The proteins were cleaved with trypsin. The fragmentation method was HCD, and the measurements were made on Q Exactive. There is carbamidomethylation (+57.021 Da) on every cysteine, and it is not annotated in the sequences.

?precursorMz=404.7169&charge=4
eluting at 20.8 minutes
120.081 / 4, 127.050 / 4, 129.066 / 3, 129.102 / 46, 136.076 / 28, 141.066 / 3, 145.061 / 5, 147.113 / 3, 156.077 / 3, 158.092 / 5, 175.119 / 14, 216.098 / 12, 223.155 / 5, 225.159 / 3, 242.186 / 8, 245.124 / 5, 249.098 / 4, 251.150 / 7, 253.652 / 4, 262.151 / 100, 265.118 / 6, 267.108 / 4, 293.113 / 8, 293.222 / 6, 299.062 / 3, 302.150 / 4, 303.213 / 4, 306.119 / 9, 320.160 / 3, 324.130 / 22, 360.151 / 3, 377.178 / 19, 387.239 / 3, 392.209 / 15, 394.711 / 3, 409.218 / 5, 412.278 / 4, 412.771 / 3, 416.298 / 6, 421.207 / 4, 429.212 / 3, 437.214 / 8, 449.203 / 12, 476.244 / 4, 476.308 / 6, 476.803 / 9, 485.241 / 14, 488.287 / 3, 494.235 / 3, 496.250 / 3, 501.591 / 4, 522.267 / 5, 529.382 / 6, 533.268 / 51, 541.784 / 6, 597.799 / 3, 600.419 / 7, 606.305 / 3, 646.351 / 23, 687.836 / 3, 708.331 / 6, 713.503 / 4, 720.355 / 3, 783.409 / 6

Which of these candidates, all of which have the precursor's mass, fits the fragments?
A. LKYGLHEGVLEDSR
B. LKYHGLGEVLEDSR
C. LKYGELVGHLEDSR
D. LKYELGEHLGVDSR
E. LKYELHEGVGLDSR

D
Match counts for b and y ions: 7 for A, 7 for B, 7 for C, 14 for D and 10 for E.

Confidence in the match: 0.99
What each peak is:
mz,ion
175.119,y1
262.151,y2
377.178,y3
476.244,y4
533.268,y5
646.351,y6
783.409,y7
392.209,y7++
485.241,y9++
541.784,y10++
606.305,y11++
687.836,y12++
501.591,y13+++
242.186,b2
158.092,y1-NH3
245.124,y2-NH3
360.151,y3-NH3
225.159,b2-NH3
387.239,b3-H2O
223.155,HL-CO internal
249.098,EH-H2O internal
251.150,HL internal
265.118,YE-CO internal
267.108,EH internal
293.113,YE internal
306.119,GEH-H2O internal
324.130,GEH internal
421.207,KYE internal
437.214,LGEH internal
136.076,imm(Y)